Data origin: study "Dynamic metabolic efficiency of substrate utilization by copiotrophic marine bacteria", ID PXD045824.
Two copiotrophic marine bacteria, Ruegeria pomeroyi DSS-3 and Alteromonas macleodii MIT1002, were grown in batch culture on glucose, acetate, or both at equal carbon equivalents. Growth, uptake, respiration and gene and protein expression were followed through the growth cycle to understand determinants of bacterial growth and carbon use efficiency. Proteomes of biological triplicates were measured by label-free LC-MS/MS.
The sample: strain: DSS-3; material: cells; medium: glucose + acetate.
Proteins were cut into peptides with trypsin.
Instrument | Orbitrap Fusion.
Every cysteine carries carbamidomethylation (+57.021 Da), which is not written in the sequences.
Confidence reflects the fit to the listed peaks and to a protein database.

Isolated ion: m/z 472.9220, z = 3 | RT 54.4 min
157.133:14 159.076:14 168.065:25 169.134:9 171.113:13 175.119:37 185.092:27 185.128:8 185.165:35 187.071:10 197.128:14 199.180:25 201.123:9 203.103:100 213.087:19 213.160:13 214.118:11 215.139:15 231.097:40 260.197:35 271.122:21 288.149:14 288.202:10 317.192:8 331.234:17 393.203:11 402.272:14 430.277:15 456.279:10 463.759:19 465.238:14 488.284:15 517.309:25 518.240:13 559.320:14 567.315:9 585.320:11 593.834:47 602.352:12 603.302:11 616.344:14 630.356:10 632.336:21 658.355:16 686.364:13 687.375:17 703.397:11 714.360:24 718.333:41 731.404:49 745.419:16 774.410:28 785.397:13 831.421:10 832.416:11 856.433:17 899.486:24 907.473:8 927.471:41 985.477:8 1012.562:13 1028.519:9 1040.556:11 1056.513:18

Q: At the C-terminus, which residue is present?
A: Lysine, written K.

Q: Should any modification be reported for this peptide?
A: No reportable modification.

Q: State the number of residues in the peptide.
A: 13 residues.

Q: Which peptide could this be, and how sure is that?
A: {"TEMRPVTEAAAIK": "99%"}

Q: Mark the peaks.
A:
| m/z | ion |
|---|---|
| 203.10 | a(2) |
| 593.83 | y(11)^2+ |
| 231.10 | b(2) |
| 260.20 | y(2) |
| 714.36 | b(6) |
| 213.09 | b(2)-18 |
| 331.23 | y(3) |
| 658.36 | y(12)^2+ |
| 402.27 | y(4) |
| 686.36 | a(6) |
| 518.24 | b(4) |
| 602.35 | y(6) |
| 214.12 | AAA internal |
| 585.32 | y(6)-17 |
| 703.40 | y(7) |
| 456.28 | y(5)-17 |
Probable co-eluting peptide: LVTAIEAAR (2+, m/z 472.28): y(1) 175.12, b(2) 213.16, y(3) 317.19, y(5) 559.32, y(6) 630.36, y(7) 731.40